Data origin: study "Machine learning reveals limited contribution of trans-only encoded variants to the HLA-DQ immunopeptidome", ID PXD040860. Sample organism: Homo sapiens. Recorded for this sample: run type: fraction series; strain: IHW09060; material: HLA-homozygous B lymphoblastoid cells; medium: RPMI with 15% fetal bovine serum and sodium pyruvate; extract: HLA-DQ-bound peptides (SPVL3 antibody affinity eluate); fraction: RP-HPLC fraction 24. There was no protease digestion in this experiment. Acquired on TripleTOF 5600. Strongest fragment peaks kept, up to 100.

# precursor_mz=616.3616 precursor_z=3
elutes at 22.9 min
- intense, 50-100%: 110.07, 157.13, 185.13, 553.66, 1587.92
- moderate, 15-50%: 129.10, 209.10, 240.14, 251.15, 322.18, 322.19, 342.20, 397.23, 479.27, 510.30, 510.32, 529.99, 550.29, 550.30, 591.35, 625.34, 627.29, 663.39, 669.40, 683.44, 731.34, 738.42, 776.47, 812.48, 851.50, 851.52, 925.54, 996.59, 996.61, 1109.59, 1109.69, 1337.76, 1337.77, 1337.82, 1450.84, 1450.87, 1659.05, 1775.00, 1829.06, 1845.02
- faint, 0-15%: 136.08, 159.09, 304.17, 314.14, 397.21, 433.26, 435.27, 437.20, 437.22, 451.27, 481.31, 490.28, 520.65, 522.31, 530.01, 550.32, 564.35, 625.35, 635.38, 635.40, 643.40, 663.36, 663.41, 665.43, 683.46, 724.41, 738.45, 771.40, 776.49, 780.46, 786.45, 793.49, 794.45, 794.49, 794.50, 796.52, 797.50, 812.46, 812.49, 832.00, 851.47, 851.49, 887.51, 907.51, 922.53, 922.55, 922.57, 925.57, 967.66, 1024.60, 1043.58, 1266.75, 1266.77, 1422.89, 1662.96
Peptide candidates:
1. ALEKKLNQALLDLHALG, confident
Elemental formula: C83H143N23O24; Precursor error: -2.5 ppm; Intensity explained: 42%; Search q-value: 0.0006; Protein match: Ferritin light chain (FTL, P02792); Species: Homo sapiens; Measured neutral mass: 1846.063 Da; Stretches of unproven order: A1-L2, E3-L6, A15-G17
Peaks accounted for: imm. H at 110.07, a_2 at 157.13, b_2 at 185.13, y_6-H2O²⁺ at 304.17, int LHA at 322.19, int LLD at 342.20, y_4 at 397.21, int LHAL at 435.27, int DLHA at 437.22, int LDLH at 479.27, b_9-NH3²⁺ at 490.28, y_5 at 510.30, y_6 at 625.34, b_6-H2O at 665.43, b_12²⁺ at 669.40, b_6 at 683.44, y_7 at 738.42, b_7-NH3 at 780.46, b_14²⁺ at 794.45, b_7 at 797.50, y_15²⁺ at 832.00, y_8 at 851.50, b_8-H2O at 907.51, y_9 at 922.53, b_8 at 925.54, b_9 at 996.59, b_10 at 1109.69, b_12 at 1337.77, a_13 at 1422.89, b_13 at 1450.87, b_14 at 1587.92, y_15 at 1662.96